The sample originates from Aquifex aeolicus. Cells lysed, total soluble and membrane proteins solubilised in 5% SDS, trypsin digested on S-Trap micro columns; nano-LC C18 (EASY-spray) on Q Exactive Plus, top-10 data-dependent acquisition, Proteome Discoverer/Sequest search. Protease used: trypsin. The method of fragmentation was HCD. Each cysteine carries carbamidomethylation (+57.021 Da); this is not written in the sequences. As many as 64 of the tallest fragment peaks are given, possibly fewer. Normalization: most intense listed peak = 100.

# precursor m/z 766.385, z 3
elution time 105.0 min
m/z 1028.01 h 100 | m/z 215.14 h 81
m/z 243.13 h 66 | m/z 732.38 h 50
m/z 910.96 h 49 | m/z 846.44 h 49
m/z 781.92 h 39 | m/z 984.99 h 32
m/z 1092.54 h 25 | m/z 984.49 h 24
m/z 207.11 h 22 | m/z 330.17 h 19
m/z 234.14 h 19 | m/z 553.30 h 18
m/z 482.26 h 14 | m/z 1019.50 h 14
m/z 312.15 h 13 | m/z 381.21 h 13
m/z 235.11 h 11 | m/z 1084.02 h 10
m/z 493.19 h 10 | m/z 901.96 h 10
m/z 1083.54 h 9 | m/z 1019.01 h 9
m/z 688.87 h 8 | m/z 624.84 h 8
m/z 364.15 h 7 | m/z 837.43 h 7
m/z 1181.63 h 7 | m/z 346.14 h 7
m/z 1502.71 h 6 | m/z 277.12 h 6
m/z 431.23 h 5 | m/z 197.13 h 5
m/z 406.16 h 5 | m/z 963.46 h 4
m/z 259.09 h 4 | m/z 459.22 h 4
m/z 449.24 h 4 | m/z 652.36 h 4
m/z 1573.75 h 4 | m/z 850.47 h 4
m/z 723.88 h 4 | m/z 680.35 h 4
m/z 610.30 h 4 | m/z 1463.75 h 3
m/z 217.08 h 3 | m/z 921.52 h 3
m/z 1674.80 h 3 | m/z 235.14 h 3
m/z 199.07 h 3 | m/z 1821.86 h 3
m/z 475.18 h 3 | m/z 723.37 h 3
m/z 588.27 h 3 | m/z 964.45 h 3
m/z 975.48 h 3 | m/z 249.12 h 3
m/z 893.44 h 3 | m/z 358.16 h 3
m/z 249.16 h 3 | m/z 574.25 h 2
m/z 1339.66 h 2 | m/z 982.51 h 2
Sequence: LESFEEVSQRPQNTVATFSK
Est. probability: 0.99
Lower-ranked matches: none found
Calculated monoisotopic mass: 2296.1335 Da
Bond coverage: 13 of 19
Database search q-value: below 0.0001
Neutral mass: 2296.133 Da
Residues the ladder does not order: L1-E2, R10-T14, S19-K20
Peak labels:
ion	m/z
internal ES-H2O	199.07
internal SF-CO	207.11
a_2	215.14
internal ES	217.08
y_2	234.14
internal SF	235.11
b_2	243.13
internal TF	249.12
internal EE	259.09
internal FE	277.12
b_3-H2O	312.15
b_3	330.17
internal ESF-H2O	346.14
internal EEV	358.16
internal ESF	364.15
y_3	381.21
internal FEE	406.16
b_4-H2O	459.22
y_4	482.26
internal ESFE	493.19
y_5	553.30
b_5-H2O	588.27
y_11(2+)	624.84
y_6	652.36
y_12-NH3(2+)	680.35
y_12(2+)	688.87
y_13-H2O(2+)	723.37
y_13-NH3(2+)	723.88
y_13(2+)	732.38
y_14(2+)	781.92
y_15-H2O(2+)	837.43
y_15(2+)	846.44
y_16-H2O(2+)	901.96
y_16(2+)	910.96
y_17-H2O(2+)	975.48
y_17(2+)	984.49
y_17(2+) iso1	984.99
y_18-H2O(2+)	1019.01
y_18-NH3(2+)	1019.50
y_18(2+)	1028.01
y_19-NH3(2+)	1084.02
y_13	1463.75